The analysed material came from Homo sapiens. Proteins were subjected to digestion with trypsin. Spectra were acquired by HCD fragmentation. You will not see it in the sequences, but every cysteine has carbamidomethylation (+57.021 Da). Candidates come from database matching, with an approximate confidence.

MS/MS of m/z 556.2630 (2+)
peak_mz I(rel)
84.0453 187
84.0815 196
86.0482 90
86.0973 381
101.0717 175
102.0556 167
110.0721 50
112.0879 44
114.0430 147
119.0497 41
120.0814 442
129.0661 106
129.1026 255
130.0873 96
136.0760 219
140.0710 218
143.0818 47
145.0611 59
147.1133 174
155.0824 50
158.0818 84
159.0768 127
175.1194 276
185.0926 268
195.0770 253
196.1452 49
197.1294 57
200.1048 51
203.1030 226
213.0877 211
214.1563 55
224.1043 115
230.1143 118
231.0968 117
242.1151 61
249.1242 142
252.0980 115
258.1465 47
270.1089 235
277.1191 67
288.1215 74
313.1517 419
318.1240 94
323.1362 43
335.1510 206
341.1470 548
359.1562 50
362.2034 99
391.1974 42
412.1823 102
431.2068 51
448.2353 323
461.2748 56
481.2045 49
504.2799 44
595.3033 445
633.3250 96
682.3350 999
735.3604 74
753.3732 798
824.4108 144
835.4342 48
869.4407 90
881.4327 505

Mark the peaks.
  84.0453 immonium E-H2O
  86.0973 immonium L/I
  101.0717 int GA-CO
  102.0556 a1
  112.0879 immonium R-NH3
  120.0814 immonium F
  129.0661 int GA
  143.0818 int AA
  159.0768 int TG
  175.1194 y1
  200.1048 int GAA
  203.1030 a2
  213.0877 b2-H2O
  230.1143 int TGA
  231.0968 b2
  270.1089 b3-H2O
  288.1215 b3
  318.1240 y2-NH3
  335.1510 y2
  341.1470 b4-H2O
  359.1562 b4
  412.1823 b5-H2O
  431.2068 y3-NH3
  448.2353 y3
  595.3033 y4
  682.3350 y5
  735.3604 y6-H2O
  753.3732 y6
  824.4108 y7
  881.4327 y8

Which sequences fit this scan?
ETGAASFLCR (confidence 99%)

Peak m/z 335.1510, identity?
That peak, m/z 335.1510, is y2: the last 2 residues (CR), charge 1+.

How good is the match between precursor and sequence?
From the calculated m/z, 556.2637, an error of -1.2 ppm follows.

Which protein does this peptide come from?
Tripeptidyl-peptidase 2 (TPP2, P29144), residues 20 to 29.